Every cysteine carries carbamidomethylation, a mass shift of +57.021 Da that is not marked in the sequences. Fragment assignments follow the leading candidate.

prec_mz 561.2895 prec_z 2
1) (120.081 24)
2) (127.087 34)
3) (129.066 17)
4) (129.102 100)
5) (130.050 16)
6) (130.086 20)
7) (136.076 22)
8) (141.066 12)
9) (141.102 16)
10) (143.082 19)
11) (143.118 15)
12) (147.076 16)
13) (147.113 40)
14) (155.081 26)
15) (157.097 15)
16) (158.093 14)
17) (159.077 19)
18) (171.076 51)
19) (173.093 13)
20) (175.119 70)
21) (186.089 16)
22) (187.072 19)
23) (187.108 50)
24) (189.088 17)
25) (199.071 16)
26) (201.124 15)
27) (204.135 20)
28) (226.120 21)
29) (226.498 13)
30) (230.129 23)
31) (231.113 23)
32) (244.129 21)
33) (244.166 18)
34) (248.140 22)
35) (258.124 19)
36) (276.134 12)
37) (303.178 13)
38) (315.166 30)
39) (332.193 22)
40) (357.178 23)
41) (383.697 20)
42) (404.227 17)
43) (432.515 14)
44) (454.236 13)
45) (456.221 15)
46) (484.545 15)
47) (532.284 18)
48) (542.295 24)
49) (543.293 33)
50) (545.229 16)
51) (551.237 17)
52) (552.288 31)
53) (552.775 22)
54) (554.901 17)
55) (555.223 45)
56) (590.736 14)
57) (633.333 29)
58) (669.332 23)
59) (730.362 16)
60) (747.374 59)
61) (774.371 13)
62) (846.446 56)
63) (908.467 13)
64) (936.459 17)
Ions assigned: 175.12 y1, 303.18 y2, 404.23 y3, 532.28 y4, 633.33 y5, 747.37 y6, 846.45 y7, 276.13 b2, 158.09 y1-NH3, 258.12 b2-H2O, 248.14 a2, 552.29 p-H2O^2+, 552.78 p-NH3^2+, 315.17 internal-VNT, 120.08 imm. F
Candidates:
1. QFVNTQTQR 99%
Precursor mass error: +1.7 ppm | Explained intensity: 29% | Backbone bonds with an ion: 7 of 8

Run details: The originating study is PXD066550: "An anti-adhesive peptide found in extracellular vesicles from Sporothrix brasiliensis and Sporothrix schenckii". Biological source: Sporothrix sp. The digesting enzyme was trypsin. Instrument: Orbitrap Exploris 480, HCD.